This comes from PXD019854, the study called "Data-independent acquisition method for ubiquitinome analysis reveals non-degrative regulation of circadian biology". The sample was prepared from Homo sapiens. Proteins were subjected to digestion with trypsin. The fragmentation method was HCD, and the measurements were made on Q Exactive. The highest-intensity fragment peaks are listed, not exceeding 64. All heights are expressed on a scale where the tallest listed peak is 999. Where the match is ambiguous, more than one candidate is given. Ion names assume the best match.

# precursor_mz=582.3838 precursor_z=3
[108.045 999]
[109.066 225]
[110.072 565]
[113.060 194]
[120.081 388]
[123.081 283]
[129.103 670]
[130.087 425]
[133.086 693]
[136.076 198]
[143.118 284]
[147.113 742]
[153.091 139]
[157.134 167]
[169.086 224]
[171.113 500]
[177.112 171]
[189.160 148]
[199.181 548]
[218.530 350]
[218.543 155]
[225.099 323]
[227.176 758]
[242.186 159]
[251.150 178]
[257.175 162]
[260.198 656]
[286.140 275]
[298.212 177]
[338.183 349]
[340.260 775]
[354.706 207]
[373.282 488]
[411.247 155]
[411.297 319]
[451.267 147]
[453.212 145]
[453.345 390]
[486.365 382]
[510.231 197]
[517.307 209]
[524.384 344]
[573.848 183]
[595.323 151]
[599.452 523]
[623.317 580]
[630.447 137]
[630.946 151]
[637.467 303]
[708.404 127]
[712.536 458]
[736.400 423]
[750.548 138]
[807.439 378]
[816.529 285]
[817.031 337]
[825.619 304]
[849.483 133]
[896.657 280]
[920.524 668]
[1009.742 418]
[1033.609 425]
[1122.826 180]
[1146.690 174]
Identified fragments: y1 +K (147.11) | y2 +L (260.20) | y3 +L (373.28) | y4 +L (486.37) | y5 +L (599.45) | y6 +I (712.54) | y7 +I (825.62) | y8 +A (896.66) | y9 +L (1009.74) | y10 +L (1122.83) | y11 2+ +H (630.45) | y15 2+ (816.53) | b2 +LG (171.11) | b3 +D (286.14) | b6 +LSH (623.32) | b7 +L (736.40) | b8 +L (849.48) | b9 +A (920.52) | b10 +I (1033.61) | b10 2+ (517.31) | b11 +I (1146.69) | b11 2+ (573.85) | y1-H2O (129.10) | y1-NH3 (130.09) | y2-H2O (242.19) | a2 (143.12) | a6 (595.32) | a7 (708.40) | internal-LL-CO (199.18) | internal-SH (225.10) | internal-LL (227.18) | internal-HL (251.15) | internal-LLA (298.21) | internal-LSH (338.18) | internal-IIL (340.26) | internal-LLAI (411.30) | internal-LSHL (451.27) | internal-DLSH (453.21) | internal-IILL (453.35) | Imm-H (110.07) | y11 2+ isotope (630.95) | y15 2+ isotope (817.03)
Proposed sequence: LGDLSHLLAIILLLLK (confidence 0.99)
Modified residues: none; Monoisotopic mass: 1744.1226 Da; Error: +4.0 ppm; Explained intensity: 71%; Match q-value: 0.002; Species: Homo sapiens; Cleavage: one end was not made by the enzyme; Order not shown by the fragments: L4-S5